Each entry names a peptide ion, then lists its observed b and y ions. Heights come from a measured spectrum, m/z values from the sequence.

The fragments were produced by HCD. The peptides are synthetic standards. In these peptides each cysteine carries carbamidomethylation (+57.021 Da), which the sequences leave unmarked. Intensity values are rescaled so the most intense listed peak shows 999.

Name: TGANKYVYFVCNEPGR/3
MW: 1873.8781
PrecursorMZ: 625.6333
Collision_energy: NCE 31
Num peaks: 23
159.076 70 b2
165.100 18 y3++
175.119 135 y1
230.114 69 b3
232.140 33 y2
329.193 484 y3
344.156 41 b4
366.658 95 y6++
416.193 30 y7++
449.227 19 b8++
458.236 124 y4
472.251 64 b5
522.761 45 b9++
572.279 414 y5
635.315 148 b6
732.309 999 y6
734.383 290 b7
831.378 483 y7
897.446 382 b8
978.446 174 y8
1044.515 241 b9
1141.510 62 y9
1143.583 56 b10

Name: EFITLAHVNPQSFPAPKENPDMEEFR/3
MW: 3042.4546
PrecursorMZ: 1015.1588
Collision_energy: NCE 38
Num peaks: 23
175.119 459 y1
226.119 328 y3++
277.118 753 b2
322.187 645 y2
390.202 157 b3
451.230 229 y3
491.250 142 b4
580.273 98 y4
647.790 127 y10++
675.371 140 b6
696.317 294 y11++
711.313 999 y5
812.430 216 b7
911.499 230 b8
923.393 657 y7
1025.542 362 b9
1037.436 482 y8
1166.478 473 y9
1294.573 250 y10
1391.626 732 y11
1462.663 247 y12
1559.716 551 y13
1706.784 119 y14

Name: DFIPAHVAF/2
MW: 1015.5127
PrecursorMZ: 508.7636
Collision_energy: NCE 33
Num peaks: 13
166.086 146 y1
263.103 999 b2
321.174 86 y6++
341.171 2 b6++
376.187 47 b3
377.716 26 y7++
473.251 156 y4
544.288 40 y5
641.341 571 y6
681.336 10 b6
754.425 103 y7
780.404 10 b7
851.441 11 b8

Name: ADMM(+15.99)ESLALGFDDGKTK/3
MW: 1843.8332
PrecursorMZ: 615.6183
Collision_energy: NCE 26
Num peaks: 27
147.113 105 y1
187.071 258 b2
248.160 36 y2
318.112 125 b3
405.703 171 y7++
433.277 110 y4
434.214 348 y8++
465.147 95 b4
490.756 282 y9++
526.275 154 y10++
548.304 126 y5
582.817 74 y11++
594.190 54 b5
626.333 278 y12++
663.331 373 y6
681.222 52 b6
690.854 594 y13++
764.372 903 y14++
794.306 170 b7
810.399 288 y7
829.892 841 y15++
865.343 319 b8
867.421 999 y8
887.405 259 y16++
980.505 209 y9
1035.448 31 b10
1051.542 123 y10

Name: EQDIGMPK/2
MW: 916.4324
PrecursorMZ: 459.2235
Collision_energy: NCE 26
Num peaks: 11
147.113 79 y1
244.166 999 y2
258.108 44 b2
273.159 12 y5++
373.135 20 b3
375.206 90 y3
394.702 14 y7++
432.228 898 y4
545.312 174 y5
660.339 554 y6
788.397 17 y7

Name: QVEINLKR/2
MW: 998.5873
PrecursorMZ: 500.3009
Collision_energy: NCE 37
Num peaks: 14
175.119 495 y1
228.134 130 b2
265.674 45 y4++
303.214 158 y2
322.216 76 y5++
357.177 96 b3
386.737 29 y6++
416.298 174 y3
436.272 8 y7++
470.261 13 b4
530.341 672 y4
643.425 486 y5
772.468 999 y6
871.536 119 y7